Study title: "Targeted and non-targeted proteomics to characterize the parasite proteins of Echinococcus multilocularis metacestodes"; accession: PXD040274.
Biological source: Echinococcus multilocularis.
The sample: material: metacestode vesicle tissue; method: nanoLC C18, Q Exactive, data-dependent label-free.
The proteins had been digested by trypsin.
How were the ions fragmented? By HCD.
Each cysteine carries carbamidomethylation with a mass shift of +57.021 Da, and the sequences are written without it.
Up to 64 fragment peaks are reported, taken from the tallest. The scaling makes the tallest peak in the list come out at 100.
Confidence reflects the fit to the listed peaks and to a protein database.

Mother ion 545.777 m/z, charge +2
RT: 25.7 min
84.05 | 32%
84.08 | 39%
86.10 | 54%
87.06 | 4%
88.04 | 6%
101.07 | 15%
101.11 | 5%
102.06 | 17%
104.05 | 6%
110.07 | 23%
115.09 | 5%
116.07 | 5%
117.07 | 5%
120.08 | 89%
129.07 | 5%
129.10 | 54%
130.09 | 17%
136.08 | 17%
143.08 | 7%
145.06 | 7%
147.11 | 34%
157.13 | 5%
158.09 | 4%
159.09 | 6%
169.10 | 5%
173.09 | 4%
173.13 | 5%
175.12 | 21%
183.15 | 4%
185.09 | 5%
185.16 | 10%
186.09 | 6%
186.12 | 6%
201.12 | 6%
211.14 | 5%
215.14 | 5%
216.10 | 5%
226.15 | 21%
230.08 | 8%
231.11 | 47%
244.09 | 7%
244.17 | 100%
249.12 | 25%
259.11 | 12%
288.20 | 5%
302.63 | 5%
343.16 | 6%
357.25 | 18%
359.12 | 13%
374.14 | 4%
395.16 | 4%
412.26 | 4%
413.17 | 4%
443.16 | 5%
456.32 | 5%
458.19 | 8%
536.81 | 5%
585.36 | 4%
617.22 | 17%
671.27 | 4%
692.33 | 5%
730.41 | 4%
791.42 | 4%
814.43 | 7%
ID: EFDNEVLPK, 0.99
Intensity explained: 69% | Backbone bonds with an ion: 6 of 8 | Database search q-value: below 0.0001 | Protein: Heterogeneous nuclear ribonucleoprotein k (EmuJ_000316300, A0A068Y224) | Location: 7-15 | Order not shown by the fragments: E1-F2, D3-N4
Fragment annotation:
mz,ion
84.05,E-H2O immonium
84.08,K-NH3 immonium
86.10,L/I immonium
87.06,N immonium
88.04,D immonium
101.11,K immonium
102.06,a1
120.08,F immonium
129.10,y1-H2O
130.09,y1-NH3
147.11,y1
183.15,internal-LP-CO
211.14,internal-LP
216.10,internal-NE-CO
226.15,y2-H2O
230.08,internal-DN
244.09,internal-NE
244.17,y2
249.12,a2
259.11,b2-H2O
343.16,internal-NEV
357.25,y3
359.12,internal-DNE
374.14,b3-H2O
456.32,y4
458.19,internal-DNEV
585.36,y5
617.22,b5-H2O
814.43,y7